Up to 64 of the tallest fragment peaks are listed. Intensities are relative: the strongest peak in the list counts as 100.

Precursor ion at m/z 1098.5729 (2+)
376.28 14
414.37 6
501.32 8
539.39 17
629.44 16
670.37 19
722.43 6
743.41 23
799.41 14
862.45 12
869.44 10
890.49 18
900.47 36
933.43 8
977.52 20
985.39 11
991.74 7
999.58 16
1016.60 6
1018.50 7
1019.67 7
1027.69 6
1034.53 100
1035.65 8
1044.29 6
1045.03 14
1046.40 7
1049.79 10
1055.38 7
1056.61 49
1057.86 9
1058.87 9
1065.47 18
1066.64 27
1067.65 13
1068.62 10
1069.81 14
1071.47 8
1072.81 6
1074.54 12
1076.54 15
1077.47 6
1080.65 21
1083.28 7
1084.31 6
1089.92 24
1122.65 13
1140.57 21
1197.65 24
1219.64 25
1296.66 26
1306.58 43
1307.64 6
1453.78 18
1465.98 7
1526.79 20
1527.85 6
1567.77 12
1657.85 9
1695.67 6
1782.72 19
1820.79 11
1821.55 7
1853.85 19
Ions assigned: y1 +K[TMT6plex] 376.28; y2 +Y 539.39; y3 +M 670.37; y4 +E 799.41; y5 +T 900.47; y6 +V 999.58; y7 +G 1056.61; y8 +Y 1219.64; y9 +S 1306.58; y10 +F 1453.78; y11 +N 1567.77; y13 +SQ 1782.72; y14 +A 1853.85; b2 +[TMT6plex]-LA 414.37; b3 +S 501.32; b4 +Q 629.44; b5 +N 743.41; b6 +F 890.49; b7 +S 977.52; b8 +Y 1140.57; b9 +G 1197.65; b10 +V 1296.66; b12 +TE 1526.79; b13 +M 1657.85; b14 +Y 1820.79; b8-H2O 1122.65; a6 862.45; y9 13C 1307.64; b12 13C 1527.85
Peptide: [TMT6plex]-LASQNFSYGVTEMYK[TMT6plex]
Confidence: 0.99
Mods: a TMT 6/10/11-plex tag on the N-terminus and a TMT 6/10/11-plex tag on K15
Theoretical neutral mass: 2195.1338 Da
Protein match: L-2-hydroxyglutarate dehydrogenase, mitochondrial (L2HGDH, Q9H9P8)
Organism: Homo sapiens
Measured neutral mass: 2195.131 Da
Residues whose order the peaks leave open: none

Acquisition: The sample originates from Homo sapiens. Recorded for this sample: fraction: 17. Enzymatic digestion was performed using trypsin. MS2 spectra: CID, acquired on Orbitrap Fusion Lumos. Fragments were measured at unit resolution, so match them within 0.5 m/z.